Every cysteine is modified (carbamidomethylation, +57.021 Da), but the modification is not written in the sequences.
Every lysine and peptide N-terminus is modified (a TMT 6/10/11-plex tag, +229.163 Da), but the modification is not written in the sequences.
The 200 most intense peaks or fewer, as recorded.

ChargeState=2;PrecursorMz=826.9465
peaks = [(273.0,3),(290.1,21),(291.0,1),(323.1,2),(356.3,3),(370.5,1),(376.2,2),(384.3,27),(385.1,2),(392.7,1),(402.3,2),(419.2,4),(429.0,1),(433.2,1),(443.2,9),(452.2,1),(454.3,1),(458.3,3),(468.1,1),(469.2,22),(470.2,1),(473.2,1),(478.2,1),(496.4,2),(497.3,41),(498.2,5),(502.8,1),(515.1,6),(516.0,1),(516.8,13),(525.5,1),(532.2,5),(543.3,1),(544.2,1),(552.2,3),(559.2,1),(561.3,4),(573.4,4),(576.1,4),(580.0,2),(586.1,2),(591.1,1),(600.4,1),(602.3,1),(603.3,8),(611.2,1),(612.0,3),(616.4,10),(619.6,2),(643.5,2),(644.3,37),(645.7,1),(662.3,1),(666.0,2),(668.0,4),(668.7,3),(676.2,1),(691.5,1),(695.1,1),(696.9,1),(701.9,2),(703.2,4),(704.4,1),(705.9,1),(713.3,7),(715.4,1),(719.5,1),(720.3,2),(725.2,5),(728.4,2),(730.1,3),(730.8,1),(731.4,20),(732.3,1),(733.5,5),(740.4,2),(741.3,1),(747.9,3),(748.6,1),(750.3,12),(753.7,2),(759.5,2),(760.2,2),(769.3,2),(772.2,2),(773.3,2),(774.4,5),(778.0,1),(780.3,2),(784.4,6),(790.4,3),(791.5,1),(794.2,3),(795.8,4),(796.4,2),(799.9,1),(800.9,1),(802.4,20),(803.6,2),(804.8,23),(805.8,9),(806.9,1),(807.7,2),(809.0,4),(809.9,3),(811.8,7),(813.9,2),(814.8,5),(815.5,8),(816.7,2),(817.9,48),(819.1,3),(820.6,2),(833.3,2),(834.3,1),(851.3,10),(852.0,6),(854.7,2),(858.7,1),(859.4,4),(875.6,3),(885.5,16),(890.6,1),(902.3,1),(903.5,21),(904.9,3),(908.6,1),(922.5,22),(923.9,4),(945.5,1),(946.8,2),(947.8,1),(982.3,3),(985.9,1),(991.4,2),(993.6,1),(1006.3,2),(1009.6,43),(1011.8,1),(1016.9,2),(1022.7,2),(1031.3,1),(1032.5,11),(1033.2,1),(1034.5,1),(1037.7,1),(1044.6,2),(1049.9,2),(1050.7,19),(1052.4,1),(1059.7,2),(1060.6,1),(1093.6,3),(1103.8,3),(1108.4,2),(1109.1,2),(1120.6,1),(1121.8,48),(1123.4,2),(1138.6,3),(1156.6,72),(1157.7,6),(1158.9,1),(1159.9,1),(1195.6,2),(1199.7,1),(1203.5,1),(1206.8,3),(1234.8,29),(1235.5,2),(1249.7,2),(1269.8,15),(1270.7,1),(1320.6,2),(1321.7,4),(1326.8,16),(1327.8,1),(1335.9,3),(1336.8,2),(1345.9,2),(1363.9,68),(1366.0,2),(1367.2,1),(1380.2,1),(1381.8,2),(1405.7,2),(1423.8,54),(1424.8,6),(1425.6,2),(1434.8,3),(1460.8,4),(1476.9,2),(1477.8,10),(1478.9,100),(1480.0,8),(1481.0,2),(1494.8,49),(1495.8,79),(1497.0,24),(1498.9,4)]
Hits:
* PGLFSATFALEDR (0.99)
Molecular formula: C73[13C]4H118N17[15N]O22
Explained intensity: 58%
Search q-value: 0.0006
Protein: Uncharacterized protein (PAPYR_2234, A0ABQ8URQ0)
Residues the ladder does not order: none
Marked peaks: 290.1 is y2, 356.3 is a2, 384.3 is b2, 385.1 is b2 13C, 402.3 is y3-NH3, 419.2 is y3, 469.2 is a3, 497.3 is b3, 498.2 is b3 13C, 532.2 is y4, 603.3 is y5, 616.4 is a4, 644.3 is b4, 713.3 is b5-H2O, 731.4 is b5, 732.3 is b5 13C, 733.5 is y6-NH3, 750.3 is y6, 802.4 is b6, 803.6 is b6 13C, 817.9 is precursor-H2O^2+, 851.3 is y7, 885.5 is b7-H2O, 903.5 is b7, 922.5 is y8, 1009.6 is y9, 1032.5 is b8-H2O, 1050.7 is b8, 1121.8 is b9, 1138.6 is y10-H2O, 1156.6 is y10, 1157.7 is y10 13C, 1234.8 is b10, 1269.8 is y11, 1270.7 is y11 13C, 1326.8 is y12, 1327.8 is y12 13C, 1363.9 is b11, 1460.8 is b12-H2O, 1478.9 is b12, 1480.0 is b12 13C

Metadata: This sample is of Paratrimastix pyriformis origin. Recorded for this sample: material: cells; tmt channels: differential centrifugation subcellular fractions (LOPIT). The digest was prepared with trypsin. Precursors were fragmented using CID; instrument: Orbitrap Fusion. Fragment masses are of low resolution, good to about 0.5 m/z.